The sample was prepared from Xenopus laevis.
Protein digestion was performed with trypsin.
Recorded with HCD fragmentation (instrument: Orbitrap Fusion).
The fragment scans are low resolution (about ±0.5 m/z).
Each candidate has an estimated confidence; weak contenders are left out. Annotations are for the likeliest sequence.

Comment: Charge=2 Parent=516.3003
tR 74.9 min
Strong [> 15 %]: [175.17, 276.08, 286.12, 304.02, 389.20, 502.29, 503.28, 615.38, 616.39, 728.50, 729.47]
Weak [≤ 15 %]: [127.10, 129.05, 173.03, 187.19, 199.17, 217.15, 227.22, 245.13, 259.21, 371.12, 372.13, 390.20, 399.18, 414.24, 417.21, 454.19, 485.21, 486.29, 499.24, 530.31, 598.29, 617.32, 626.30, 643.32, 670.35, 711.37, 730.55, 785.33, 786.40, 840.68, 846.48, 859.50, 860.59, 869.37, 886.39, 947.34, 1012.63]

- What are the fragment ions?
  175.17 y1 | 389.20 y3 | 502.29 y4 | 615.38 y5 | 728.50 y6 | 859.50 y7 | 173.03 b2 | 304.02 b3 | 417.21 b4 | 530.31 b5 | 643.32 b6 | 371.12 y3-H2O | 372.13 y3-NH3 | 485.21 y4-NH3 | 598.29 y5-NH3 | 286.12 b3-H2O | 399.18 b4-H2O | 276.08 a3 or y2 | 390.20 y3 iso1 | 503.28 y4 iso1 | 616.39 y5 iso1 | 729.47 y6 iso1 | 860.59 y7 iso1

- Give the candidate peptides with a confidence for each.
  - GDMLLLLTR - 0.99

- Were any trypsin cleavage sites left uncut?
  No.

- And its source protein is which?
  EIF-2-alpha kinase activator GCN1 (gcn1.L, A0A1L8I066), residues 1065 to 1073; number of other genes with the same peptide: 2.